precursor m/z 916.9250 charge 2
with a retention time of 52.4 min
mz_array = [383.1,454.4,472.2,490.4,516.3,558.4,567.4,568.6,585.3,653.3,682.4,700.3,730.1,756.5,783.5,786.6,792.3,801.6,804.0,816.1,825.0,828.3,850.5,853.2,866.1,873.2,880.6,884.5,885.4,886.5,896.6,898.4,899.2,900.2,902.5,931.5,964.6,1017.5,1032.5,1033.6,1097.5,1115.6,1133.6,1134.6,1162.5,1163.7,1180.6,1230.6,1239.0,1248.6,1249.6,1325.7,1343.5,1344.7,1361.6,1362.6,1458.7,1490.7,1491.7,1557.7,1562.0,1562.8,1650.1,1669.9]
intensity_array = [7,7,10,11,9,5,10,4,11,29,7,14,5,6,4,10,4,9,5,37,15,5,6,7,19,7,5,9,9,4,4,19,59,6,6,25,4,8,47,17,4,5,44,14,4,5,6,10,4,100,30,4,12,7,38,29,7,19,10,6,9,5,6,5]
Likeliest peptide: IASAELDTTDYYDVEK (confident, 99%)
Theoretical neutral mass: 1831.8364 Da; Share of listed intensity explained: 72%; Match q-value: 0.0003; Source protein: Putative endopeptidase (SAMN02745229_03745, A0A1M6EM26); Protein positions: 244-259; Species: Butyrivibrio fibrisolvens; Neutral mass: 1831.835 Da; Residues the ladder does not order: I1-A2, E15-K16
Assigned peaks: {"b5-H2O": 454.4, "b5": 472.2, "y4": 490.4, "b6-H2O or y9^2": 567.4, "b6": 585.3, "y5": 653.3, "b7-H2O": 682.4, "b7": 700.3, "b8-H2O": 783.5, "b8": 801.6, "y6 or y14-H2O^2": 816.1, "y14^2": 825.0, "b9-H2O": 884.5, "b9": 902.5, "y7": 931.5, "b10": 1017.5, "y8": 1032.5, "y8 iso1": 1033.6, "y9-H2O": 1115.6, "y9": 1133.6, "y9 iso1": 1134.6, "b11-H2O": 1162.5, "b11": 1180.6, "y10-H2O": 1230.6, "y10": 1248.6, "y10 iso1": 1249.6, "b12-H2O": 1325.7, "b12": 1343.5, "y11": 1361.6, "y11 iso1": 1362.6, "b13": 1458.7, "y12": 1490.7, "y12 iso1": 1491.7, "b14": 1557.7, "y13": 1562.0, "y13 iso1": 1562.8}

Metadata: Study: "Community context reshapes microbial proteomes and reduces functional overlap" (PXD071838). Peptides were produced with trypsin as the protease. The spectra were recorded with CID fragmentation. Low-resolution MS/MS; allow 0.5 m/z on fragment masses.